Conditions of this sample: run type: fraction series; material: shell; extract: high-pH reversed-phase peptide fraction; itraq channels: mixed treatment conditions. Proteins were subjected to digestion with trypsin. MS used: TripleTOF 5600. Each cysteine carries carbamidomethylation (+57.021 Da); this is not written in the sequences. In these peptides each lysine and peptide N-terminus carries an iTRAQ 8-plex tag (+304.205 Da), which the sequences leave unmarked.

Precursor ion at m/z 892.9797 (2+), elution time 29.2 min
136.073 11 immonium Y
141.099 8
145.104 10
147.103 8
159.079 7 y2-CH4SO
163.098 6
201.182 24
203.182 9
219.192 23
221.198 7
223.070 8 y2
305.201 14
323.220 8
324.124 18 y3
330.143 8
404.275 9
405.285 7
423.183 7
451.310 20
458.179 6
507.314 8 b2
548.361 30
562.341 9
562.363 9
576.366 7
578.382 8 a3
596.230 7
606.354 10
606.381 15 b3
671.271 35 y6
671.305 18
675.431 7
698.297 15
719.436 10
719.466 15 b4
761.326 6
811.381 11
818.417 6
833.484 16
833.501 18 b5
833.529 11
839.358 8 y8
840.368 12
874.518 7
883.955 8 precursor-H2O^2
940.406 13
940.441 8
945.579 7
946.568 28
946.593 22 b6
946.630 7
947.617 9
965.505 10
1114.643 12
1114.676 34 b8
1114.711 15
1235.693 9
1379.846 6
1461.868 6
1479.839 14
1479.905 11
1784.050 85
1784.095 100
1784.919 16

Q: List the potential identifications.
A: TTVINLPAPSYTM(+15.99)G (0.99)

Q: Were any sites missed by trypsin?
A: None.

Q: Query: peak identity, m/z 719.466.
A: m/z 719.466 represents b4, namely the first 4 residues (TTVI), charge 1+.